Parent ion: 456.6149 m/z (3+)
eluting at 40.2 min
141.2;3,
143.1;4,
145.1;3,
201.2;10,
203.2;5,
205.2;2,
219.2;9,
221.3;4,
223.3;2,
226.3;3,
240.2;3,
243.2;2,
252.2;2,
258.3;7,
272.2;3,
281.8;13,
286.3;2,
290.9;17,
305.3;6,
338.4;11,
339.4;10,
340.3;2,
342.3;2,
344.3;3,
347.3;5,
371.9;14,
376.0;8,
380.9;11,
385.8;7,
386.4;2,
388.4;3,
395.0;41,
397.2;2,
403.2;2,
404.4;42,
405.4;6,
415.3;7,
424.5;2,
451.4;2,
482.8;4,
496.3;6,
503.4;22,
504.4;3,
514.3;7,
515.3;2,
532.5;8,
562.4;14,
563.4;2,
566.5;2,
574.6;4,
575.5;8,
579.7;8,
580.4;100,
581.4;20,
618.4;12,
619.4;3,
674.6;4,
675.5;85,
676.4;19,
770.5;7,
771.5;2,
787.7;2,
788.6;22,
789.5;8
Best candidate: (+304.21)-VVDGLEK(+304.21)
How sure: 0.99
Monoisotopic mass: 1366.8281 Da
Matched intensity: 66%
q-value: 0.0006
Source protein: Catechol O-methyltransferase (Comt, P22734)
Measured neutral mass: 1366.823 Da
Identified fragments:
* 290.9 = y2^2
* 338.4 = b4^2
* 347.3 = y3^2
* 376.0 = y4^2
* 395.0 = b5^2
* 404.4 = b1
* 405.4 = b1 13C
* 451.4 = y1
* 503.4 = b2
* 504.4 = b2 13C
* 562.4 = y2-18
* 580.4 = y2
* 581.4 = y2 13C
* 618.4 = b3
* 619.4 = b3 13C
* 675.5 = b4
* 770.5 = b5-18
* 771.5 = b5-18 13C
* 788.6 = b5
* 789.5 = b5 13C

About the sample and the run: Sampled organism(s): Rattus rattus. Conditions of this sample: material: INS-1E insulinoma cells; strain: INS-1E. Peptides were produced with trypsin as the protease. Note that the data were acquired on LTQ Orbitrap Velos with CID fragmentation. Expect fragment mass errors of up to 0.5 m/z.